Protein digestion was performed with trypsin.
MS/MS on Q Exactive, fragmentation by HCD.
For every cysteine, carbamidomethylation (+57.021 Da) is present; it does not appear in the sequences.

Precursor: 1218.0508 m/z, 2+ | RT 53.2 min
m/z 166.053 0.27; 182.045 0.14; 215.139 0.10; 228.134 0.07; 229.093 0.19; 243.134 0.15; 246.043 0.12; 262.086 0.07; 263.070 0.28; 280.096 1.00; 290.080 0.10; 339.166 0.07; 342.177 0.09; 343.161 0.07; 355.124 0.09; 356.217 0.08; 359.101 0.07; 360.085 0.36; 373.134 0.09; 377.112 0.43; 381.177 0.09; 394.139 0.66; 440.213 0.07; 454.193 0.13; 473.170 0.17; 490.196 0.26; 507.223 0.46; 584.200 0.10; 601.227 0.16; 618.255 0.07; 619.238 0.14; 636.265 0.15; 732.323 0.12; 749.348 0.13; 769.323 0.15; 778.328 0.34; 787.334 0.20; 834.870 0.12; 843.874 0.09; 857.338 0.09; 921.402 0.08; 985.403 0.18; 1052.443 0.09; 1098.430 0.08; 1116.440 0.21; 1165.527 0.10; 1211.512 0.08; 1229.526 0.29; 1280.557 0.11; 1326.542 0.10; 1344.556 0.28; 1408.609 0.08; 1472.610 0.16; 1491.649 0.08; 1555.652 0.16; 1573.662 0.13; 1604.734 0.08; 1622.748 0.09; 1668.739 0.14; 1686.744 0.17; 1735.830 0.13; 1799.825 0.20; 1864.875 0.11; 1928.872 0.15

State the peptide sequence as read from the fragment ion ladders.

Precursor at m/z 1218.0508 and 2+, hence neutral mass 2434.087 Da.

y series | from C-terminus | start H2O + H+ (19.018):
y1 166.053: +147.035 = M(+15.99)
y2 280.096: +114.043 = N
y3 394.139: +114.043 = N
y4 507.223: +113.084 = L/I
y5 636.265: +129.042 = E
y6 749.348: +113.083 = L/I
Whole peptide (MH+) minus the last y ion: 1685.75 = an unresolved gap

Reading the b ions from the N-terminus, with a proton (1.007) as the start:
b ion 373.134: +372.127 = an unresolved gap
b ion 857.338: +484.204 = an unresolved gap
b ion 985.403: +128.065 = Q
b ion 1116.440: +131.037 = M
b ion 1229.526: +113.086 = L/I
b ion 1344.556: +115.030 = D
b ion 1472.610: +128.054 = Q
b ion 1573.662: +101.052 = T
b ion 1686.744: +113.082 = L/I
b ion 1799.825: +113.081 = L/I
b ion 1928.872: +129.047 = E

Together the steps give [372.127 Da][484.204 Da]QMLDQTLLELNNM[+15.9949], with each open stretch written as its mass. Read L as L or I.

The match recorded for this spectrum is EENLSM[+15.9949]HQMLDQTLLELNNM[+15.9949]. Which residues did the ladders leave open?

EEN weighs 372.128, for the gap of 372.127.
LSM[+15.9949]H weighs 484.210, for the gap of 484.204.
Whole peptide: calculated 2434.081 Da, measured 2434.087.

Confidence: 0.99
Matched peaks:
166.053 y1
215.139 int(TL)
228.134 int(NL)
229.093 int(NN)
243.134 int(LE)
262.086 y2-H2O
263.070 y2-NH3
280.096 y2
342.177 int(LNN)
355.124 b3-H2O
356.217 int(LLE)
373.134 b3
377.112 y3-NH3
394.139 y3
490.196 y4-NH3
507.223 y4
618.255 y5-H2O
619.238 y5-NH3
636.265 y5
732.323 y6-NH3
749.348 y6
778.328 b13-H2O^2
787.334 b13^2
834.870 b14-H2O^2
843.874 b14^2
857.338 b7
921.402 b8-CH4SO
985.403 b8
1052.443 b9-CH4SO
1098.430 b9-H2O
1116.440 b9
1165.527 b10-CH4SO
1211.512 b10-H2O
1229.526 b10
1280.557 b11-CH4SO
1326.542 b11-H2O
1344.556 b11
1408.609 b12-CH4SO
1472.610 b12
1555.652 b13-H2O
1573.662 b13
1622.748 b14-CH4SO
1668.739 b14-H2O
1686.744 b14
1735.830 b15-CH4SO
1799.825 b15
1864.875 b16-CH4SO
1928.872 b16